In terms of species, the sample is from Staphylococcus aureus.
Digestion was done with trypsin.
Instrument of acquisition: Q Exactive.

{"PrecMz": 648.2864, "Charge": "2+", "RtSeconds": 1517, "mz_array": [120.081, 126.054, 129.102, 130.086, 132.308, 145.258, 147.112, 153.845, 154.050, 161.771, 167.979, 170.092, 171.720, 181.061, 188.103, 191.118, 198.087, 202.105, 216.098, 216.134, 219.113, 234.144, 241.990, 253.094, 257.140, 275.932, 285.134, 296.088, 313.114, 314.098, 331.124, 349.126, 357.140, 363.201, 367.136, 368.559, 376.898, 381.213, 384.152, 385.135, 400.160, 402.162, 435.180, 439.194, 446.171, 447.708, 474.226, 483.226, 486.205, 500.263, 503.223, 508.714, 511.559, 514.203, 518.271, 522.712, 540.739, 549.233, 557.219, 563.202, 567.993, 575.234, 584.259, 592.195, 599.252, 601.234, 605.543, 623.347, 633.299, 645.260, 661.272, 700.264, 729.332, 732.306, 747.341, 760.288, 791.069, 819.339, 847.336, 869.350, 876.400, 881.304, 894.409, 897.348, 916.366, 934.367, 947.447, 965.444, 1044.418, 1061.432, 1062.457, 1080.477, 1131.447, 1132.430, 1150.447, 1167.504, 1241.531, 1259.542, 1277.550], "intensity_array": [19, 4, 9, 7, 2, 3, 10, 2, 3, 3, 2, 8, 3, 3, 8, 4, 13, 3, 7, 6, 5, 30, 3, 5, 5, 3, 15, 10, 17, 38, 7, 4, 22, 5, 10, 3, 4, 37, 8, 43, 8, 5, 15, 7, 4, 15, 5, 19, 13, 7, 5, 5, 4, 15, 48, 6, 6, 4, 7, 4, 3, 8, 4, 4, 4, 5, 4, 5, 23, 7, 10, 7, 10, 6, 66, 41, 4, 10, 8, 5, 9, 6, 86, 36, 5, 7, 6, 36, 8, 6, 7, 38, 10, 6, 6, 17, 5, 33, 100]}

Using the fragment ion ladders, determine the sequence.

Precursor m/z 648.2864 at 2+ works out to 1294.558 Da neutral mass.

From a start of water plus a proton (19.018), the y ions read from the C-terminal end:
y1 147.112: +128.094 = K
y2 234.144: +87.032 = S
y3 381.213: +147.069 = F
y4 518.271: +137.058 = H
y5 633.299: +115.028 = D
y6 747.341: +114.042 = N
y7 894.409: +147.068 = F
y8 965.444: +71.035 = A
y9 1080.477: +115.033 = D
y10 1167.504: +87.027 = S
Gap from the last y ion to MH+: 128.06 = Q

b series, reading in from the N-terminus, initial value a proton (1.007):
b2 216.098: +215.091 = a gap (could be N + T, or Q + S, in either order)
b3 331.124: +115.026 = D
b4 402.162: +71.038 = A
b5 549.233: +147.071 = F

The peptide that matches is QSDAFNDHFSK, with a calculated mass of 1294.558 Da.

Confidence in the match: 0.99
Fragment assignments: 120.081: immonium F; 129.102: y1-H2O; 130.086: y1-NH3; 147.112: y1; 188.103: a2; 191.118: int. AF-CO; 198.087: b2-H2O; 216.098: b2; 216.134: y2-H2O; 219.113: int. AF; 234.144: y2; 253.094: int. DH; 257.140: int. HF-CO; 285.134: int. HF; 313.114: b3-H2O; 314.098: b3-NH3; 331.124: b3; 363.201: y3-H2O; 367.136: int. NDH; 381.213: y3; 384.152: b4-H2O; 385.135: b4-NH3; 400.160: int. DHF; 402.162: b4; 439.194: y7-NH3++; 447.708: y7++; 474.226: y8-H2O++; 483.226: y8++; 500.263: y4-H2O; 514.203: int. FNDH; 518.271: y4; 522.712: b9-H2O++; 540.739: y9++; 549.233: b5; 575.234: b10++; 584.259: y10++; 633.299: y5; 645.260: b6-H2O; 729.332: y6-H2O; 747.341: y6; 760.288: b7-H2O; 876.400: y7-H2O; 894.409: y7; 897.348: b8-H2O; 965.444: y8; 1044.418: b9-H2O; 1062.457: y9-H2O; 1080.477: y9; 1131.447: b10-H2O; 1132.430: b10-NH3; 1167.504: y10